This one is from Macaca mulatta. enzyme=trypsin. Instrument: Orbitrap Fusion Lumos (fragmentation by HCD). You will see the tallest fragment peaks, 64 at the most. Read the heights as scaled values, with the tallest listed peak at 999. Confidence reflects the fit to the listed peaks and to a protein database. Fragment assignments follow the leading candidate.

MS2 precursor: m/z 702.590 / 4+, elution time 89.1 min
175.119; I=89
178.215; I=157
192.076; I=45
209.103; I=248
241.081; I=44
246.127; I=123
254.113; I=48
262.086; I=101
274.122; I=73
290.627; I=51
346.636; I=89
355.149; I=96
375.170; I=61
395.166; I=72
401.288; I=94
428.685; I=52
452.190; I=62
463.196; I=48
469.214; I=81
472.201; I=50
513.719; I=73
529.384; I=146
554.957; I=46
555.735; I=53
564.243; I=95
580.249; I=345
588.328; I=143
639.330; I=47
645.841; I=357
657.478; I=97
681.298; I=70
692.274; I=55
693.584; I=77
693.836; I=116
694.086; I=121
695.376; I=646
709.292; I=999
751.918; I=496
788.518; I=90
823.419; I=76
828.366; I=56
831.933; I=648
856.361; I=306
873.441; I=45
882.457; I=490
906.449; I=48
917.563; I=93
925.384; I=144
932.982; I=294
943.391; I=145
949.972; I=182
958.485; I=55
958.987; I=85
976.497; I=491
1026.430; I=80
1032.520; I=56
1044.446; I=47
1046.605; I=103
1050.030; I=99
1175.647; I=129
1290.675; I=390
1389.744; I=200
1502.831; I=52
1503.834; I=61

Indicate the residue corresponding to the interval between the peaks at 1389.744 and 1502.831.
The two peaks differ by 113.087; this matches leucine or isoleucine (L/I), residue mass 113.084.

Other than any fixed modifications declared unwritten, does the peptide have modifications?
Yes: carbamidomethylation on C12.

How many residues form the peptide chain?
The peptide has 24 residues.

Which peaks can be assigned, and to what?
  175.119 y1
  209.103 b2
  246.127 internal C(+57.02)L-CO
  262.086 internal TC(+57.02)
  274.122 internal C(+57.02)L
  290.627 b6^2
  346.636 b7-NH3^2
  355.149 b7^2
  375.170 internal TC(+57.02)L
  395.166 b4
  401.288 y3
  428.685 b8^2
  452.190 b5
  463.196 b9-H2O^2
  472.201 b9^2
  513.719 b10-H2O^2
  529.384 y4
  554.957 y13^3
  564.243 b11-H2O^2
  580.249 b6
  588.328 y9^2
  645.841 y10^2
  657.478 y5
  681.298 a7
  695.376 y11^2
  709.292 b7
  751.918 y12^2
  788.518 y6
  823.419 y13-NH3^2
  828.366 a8
  831.933 y13^2
  856.361 b8
  882.457 y14^2
  917.563 y7
  925.384 b9-H2O
  932.982 y15^2
  943.391 b9
  976.497 y16^2
  1026.430 b10-H2O
  1044.446 b10
  1046.605 y8
  1050.030 y17^2
  1175.647 y9
  1290.675 y10
  1389.744 y11
  1502.831 y12
  1503.834 y12 isotope

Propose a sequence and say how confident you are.
  AHGEGQEFSTTC(+57.02)LVDEEEMKKLLR, 0.99

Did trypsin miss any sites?
2: after K20 and K21.